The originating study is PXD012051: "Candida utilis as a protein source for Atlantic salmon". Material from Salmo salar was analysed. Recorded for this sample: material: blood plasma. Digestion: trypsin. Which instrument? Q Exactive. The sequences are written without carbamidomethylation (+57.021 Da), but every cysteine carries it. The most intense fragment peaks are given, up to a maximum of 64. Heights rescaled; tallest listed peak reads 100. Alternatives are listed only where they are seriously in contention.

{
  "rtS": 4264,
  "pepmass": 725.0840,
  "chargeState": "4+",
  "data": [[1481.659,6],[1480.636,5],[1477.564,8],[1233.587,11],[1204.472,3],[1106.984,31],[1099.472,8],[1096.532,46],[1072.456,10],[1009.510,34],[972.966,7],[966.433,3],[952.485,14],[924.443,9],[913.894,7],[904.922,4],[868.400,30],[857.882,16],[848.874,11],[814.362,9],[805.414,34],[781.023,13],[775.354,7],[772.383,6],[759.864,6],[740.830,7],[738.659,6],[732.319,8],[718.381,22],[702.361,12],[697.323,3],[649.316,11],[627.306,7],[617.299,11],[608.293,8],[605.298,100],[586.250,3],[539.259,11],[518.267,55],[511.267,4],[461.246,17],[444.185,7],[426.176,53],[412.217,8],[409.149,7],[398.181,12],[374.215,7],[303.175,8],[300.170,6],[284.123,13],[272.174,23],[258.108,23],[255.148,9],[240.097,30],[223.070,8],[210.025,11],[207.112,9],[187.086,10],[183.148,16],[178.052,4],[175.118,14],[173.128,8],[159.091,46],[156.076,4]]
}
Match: EQWLKPGESQSFSCHSGFSLSGSAQR (confidence 0.99)
Formula: C124H185N37O42S; Error: -4.5 ppm; Backbone bonds with an ion: 19 of 25; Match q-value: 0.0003; From protein: C3/C5 convertase (si:ch1073-280e3.1, A0A1S3NRD5); Location: 142-167; Stretches of unproven order: E1-Q2, P6-Q10, S13-C14
Peak labels: 159.09 is imm(W); 175.12 is y1; 240.10 is b2-H2O; 258.11 is b2; 272.17 is internal WL-CO; 284.12 is internal PGE; 300.17 is internal WL; 303.18 is y2; 374.22 is y3; 412.22 is internal KPGE; 426.18 is b3-H2O; 444.19 is b3; 461.25 is y4; 518.27 is y5; 539.26 is b4-H2O; 605.30 is y6; 608.29 is y12-H2O(2+); 617.30 is y12(2+); 718.38 is y7; 732.32 is y14-NH3(2+); 740.83 is y14(2+); 781.02 is y22(3+); 805.41 is y8; 814.36 is y15(2+); 848.87 is y16-H2O(2+); 857.88 is y16(2+); 952.49 is y9; 1009.51 is y10; 1096.53 is y11; 1106.98 is y21(2+); 1233.59 is y12